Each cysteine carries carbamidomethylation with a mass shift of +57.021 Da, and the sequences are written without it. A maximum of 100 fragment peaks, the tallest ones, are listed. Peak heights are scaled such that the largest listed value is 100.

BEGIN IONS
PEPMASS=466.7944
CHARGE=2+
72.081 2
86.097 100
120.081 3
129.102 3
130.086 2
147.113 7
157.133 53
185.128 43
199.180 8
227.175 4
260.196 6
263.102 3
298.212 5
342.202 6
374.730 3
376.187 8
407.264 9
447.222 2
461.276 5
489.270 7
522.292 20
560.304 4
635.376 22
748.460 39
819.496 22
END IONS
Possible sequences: {"LALIDFLK": "99%"}
PTMs: none | Formula: C46H77N9O11 | Monoisotopic mass: 931.5743 Da | Precursor mass error: -0.0 ppm | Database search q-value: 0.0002 | Order taken from the database: none
Ion assignments: {"86.097": "L/I immonium", "120.081": "F immonium", "129.102": "y1-H2O", "130.086": "y1-NH3", "147.113": "y1", "157.133": "a2", "185.128": "b2", "199.180": "internal-LI-CO", "227.175": "internal-LI", "260.196": "y2", "263.102": "internal-DF", "298.212": "b3", "342.202": "internal-LID", "374.730": "y6++", "376.187": "internal-IDF", "407.264": "y3", "489.270": "internal-LIDF", "522.292": "y4", "635.376": "y5", "748.460": "y6", "819.496": "y7"}

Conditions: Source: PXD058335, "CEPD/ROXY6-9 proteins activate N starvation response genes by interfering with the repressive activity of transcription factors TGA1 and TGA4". The sample comes from Arabidopsis thaliana. Sample details: strain: Col-0; material: root; treatment: biotin 150 µM, 1 h; extract: streptavidin pull-down of biotinylated proteins. The digesting enzyme was trypsin. Instrument for these spectra: Q Exactive HF. Fragment peaks have been charge-reduced to 1+ wherever their charge could be determined.